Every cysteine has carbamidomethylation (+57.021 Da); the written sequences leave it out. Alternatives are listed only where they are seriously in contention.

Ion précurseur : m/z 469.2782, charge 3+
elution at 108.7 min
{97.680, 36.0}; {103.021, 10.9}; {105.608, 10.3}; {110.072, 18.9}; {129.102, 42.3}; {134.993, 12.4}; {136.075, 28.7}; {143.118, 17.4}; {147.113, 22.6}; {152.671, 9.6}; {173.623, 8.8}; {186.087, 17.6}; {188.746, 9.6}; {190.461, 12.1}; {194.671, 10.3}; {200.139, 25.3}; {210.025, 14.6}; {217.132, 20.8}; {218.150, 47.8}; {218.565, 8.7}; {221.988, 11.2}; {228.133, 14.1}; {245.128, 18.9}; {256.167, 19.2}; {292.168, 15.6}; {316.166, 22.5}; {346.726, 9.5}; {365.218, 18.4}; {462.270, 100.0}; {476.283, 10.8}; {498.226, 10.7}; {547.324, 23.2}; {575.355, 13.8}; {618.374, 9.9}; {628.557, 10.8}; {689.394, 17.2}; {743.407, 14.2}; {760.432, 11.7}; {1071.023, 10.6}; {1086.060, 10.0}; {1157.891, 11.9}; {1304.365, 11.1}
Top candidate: YKLAAVANLPFAK
P(correct): 0.99
PTMs: none; Chemical formula: C68H108N16O16; Calculated mass: 1404.8129 Da; Error: -0.1 ppm; Intensity explained: 65%; Bonds covered: 10 of 12
Fragment annotation:
  147.113 y(1)
  218.150 y(2)
  365.218 y(3)
  462.270 y(4)
  575.355 y(5)
  689.394 y(6)
  760.432 y(7)
  292.168 b(2)
  476.283 b(4)
  547.324 b(5)
  129.102 y(1)-H2O
  200.139 y(2)-H2O
  743.407 y(7)-NH3
  186.087 int. AN
  217.132 int. PF-CO
  228.133 int. NL
  245.128 int. PF
  256.167 int. LAA
  316.166 int. PFA
  136.075 Y immonium

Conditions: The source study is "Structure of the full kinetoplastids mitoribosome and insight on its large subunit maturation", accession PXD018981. The study's record names Leishmania tarentolae and Trypanosoma cruzi cruzi. The protein sample was treated with trypsin for digestion. Acquisition was done on Q Exactive.